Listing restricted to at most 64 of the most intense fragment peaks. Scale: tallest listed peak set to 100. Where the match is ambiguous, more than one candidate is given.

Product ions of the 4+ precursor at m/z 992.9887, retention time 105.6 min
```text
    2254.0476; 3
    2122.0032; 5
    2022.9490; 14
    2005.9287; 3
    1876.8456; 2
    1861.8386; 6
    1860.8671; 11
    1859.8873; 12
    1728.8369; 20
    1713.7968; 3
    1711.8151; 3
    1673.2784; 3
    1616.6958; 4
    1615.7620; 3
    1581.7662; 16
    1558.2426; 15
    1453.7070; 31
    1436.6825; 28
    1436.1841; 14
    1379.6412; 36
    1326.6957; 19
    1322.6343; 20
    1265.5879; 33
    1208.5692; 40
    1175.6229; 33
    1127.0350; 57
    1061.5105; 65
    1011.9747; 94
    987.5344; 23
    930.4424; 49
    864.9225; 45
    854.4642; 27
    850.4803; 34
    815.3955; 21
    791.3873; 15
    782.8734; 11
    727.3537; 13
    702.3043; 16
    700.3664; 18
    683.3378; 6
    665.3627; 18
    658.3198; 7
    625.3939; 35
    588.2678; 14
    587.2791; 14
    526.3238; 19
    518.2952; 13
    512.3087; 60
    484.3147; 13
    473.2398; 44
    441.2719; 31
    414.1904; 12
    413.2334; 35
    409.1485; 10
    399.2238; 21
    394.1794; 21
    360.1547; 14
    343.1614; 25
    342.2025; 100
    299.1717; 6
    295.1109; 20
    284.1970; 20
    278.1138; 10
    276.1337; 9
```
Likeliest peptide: VEIVAINDPFIDLNYMVYMFQYDSTHGKFNGTVK (prob. 99%)
PTMs: none
Calculated monoisotopic mass: 3967.9165 Da
Intensity explained: 84%
Bond coverage: 23 of 33
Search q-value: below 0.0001
Order taken from the database: V1-I3, P9-F10, Y22-D23, S24-T25, G27-K28, N30-K34
Fragment matches: 276.1337 internal-FQ, 278.1138 internal-NY, 284.1970 internal-IVA, 295.1109 internal-YM, 299.1717 internal-AIN, 342.2025 b3, 343.1614 internal-IND, 360.1547 internal-DPF, 394.1794 internal-YMV, 441.2719 b4, 473.2398 internal-DPFI, 484.3147 a5, 512.3087 b5, 518.2952 y5, 625.3939 b6, 665.3627 y6, 700.3664 internal-PFIDLN, 727.3537 y13^2+, 782.8734 y14-17^2+, 791.3873 y14^2+, 850.4803 y8, 854.4642 b8, 864.9225 y15^2+, 930.4424 y16^2+, 987.5344 y9, 1011.9747 y17^2+, 1061.5105 y18^2+, 1127.0350 y19^2+, 1175.6229 y11, 1208.5692 y20^2+, 1265.5879 y21^2+, 1326.6957 b12, 1379.6412 y23^2+, 1436.1841 y24^2+, 1436.6825 y13-17, 1453.7070 y13, 1558.2426 y26^2+, 1581.7662 y14, 1615.7620 y27^2+, 1711.8151 y15-17, 1728.8369 y15, 1859.8873 y16, 2005.9287 y17-17, 2022.9490 y17, 2122.0032 y18

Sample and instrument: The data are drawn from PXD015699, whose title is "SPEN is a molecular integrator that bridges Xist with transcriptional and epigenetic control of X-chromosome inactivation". The material is from Mus musculus. Recorded for this sample: material: nuclear extract; extract: GFP-trap immunoprecipitate. The enzyme used for digestion was trypsin. Mass spectrometer Q Exactive HF-X, fragmentation HCD.